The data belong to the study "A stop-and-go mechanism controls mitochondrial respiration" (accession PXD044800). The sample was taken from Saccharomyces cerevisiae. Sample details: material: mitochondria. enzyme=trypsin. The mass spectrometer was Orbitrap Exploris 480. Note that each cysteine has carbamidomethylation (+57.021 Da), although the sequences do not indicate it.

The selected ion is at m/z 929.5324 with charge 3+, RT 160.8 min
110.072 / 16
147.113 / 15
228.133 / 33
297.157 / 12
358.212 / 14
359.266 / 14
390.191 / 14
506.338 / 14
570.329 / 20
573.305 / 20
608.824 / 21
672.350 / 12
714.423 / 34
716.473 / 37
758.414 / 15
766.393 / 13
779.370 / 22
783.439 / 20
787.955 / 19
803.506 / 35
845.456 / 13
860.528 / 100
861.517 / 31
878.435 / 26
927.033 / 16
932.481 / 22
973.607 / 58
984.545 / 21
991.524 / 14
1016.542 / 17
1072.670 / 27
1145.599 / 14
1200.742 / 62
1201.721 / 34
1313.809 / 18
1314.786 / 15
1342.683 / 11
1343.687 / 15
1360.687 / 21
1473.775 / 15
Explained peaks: 147.113 y(1) +K | 359.266 y(3) +LV | 506.338 y(4) +F | 716.473 y(6) +PL | 803.506 y(7) +S | 860.528 y(8) +G | 973.607 y(9) +I | 1072.670 y(10) +V | 1200.742 y(12) +GA | 1313.809 y(13) +I | 228.133 b(2) +VQ | 570.329 b(6) | 783.439 b(8) +NV | 1145.599 b(12) | 1360.687 b(15) +ASG | 1473.775 b(16) +I | 297.157 b(3)-H2O | 1342.683 b(15)-H2O | 358.212 internal PLF | 1343.687 b(15)-H2O 13C
Best match: VQSVGVNVFSGAASGIIGAVIGSPLFLVK (near certain, 99%)
Mods: none; Formula: C129H212N32O36; Monoisotopic mass: 2785.5742 Da; Precursor error: +0.4 ppm; Explained intensity: 59%; Bond coverage: 15 of 28; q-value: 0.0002; Protein: Mitochondrial oxaloacetate transport protein (OAC1, P32332); Protein positions: 125-153; Organism: Saccharomyces cerevisiae; Measured neutral mass: 2785.575 Da; Stretches of unproven order: V1-Q2, S3-V6, N7-V8, F9-A12, A13-G15, G18-A19, P24-L25, L27-V28